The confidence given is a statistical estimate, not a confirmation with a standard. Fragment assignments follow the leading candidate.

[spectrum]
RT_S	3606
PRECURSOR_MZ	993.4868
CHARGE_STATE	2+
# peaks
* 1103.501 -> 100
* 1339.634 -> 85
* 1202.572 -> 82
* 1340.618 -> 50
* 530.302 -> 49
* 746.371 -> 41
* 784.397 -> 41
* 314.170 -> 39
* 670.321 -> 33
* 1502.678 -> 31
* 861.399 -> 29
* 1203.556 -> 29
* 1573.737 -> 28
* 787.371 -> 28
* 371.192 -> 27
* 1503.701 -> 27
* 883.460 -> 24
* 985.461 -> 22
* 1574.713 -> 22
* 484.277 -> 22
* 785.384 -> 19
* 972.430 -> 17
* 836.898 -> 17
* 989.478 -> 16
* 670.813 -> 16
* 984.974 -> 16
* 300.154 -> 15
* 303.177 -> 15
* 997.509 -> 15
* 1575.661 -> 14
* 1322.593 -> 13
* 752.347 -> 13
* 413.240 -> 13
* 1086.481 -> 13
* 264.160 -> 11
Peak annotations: int. AEV = 300.154, y3 = 303.177, b3 = 314.170, int. AEVA = 371.192, b4 = 413.240, b5 = 484.277, y5 = 530.302, y12 2+ = 670.321, y7 = 746.371, b7 = 784.397, y14 2+ = 787.371, y15 2+ = 836.898, y8 = 861.399, b8 = 883.460, y9-NH3 = 972.430, precursor-NH3 2+ = 984.974, y9 = 989.478, b9 = 997.509, y10-NH3 = 1086.481, y10 = 1103.501, y11 = 1202.572, y12-NH3 = 1322.593, y12 = 1339.634, y13 = 1502.678, y14 = 1573.737
Proposed peptide: IAEVAYHVNQDTDNIGAR (99%)
Modifications: none | Elemental formula: C84H132N26O30 | Cleavages seen: 11 of 17 | Species: Bacillus atrophaeus | Observed mass: 1984.959 Da

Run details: Source species: Bacillus atrophaeus ATCC 9372. Spore proteins briefly migrated on SDS-PAGE, excised as a single band, trypsin digested, and analysed by LC-MS/MS on a Q Exactive HF. The peptides result from digestion with trypsin. Instrument | Q Exactive HF.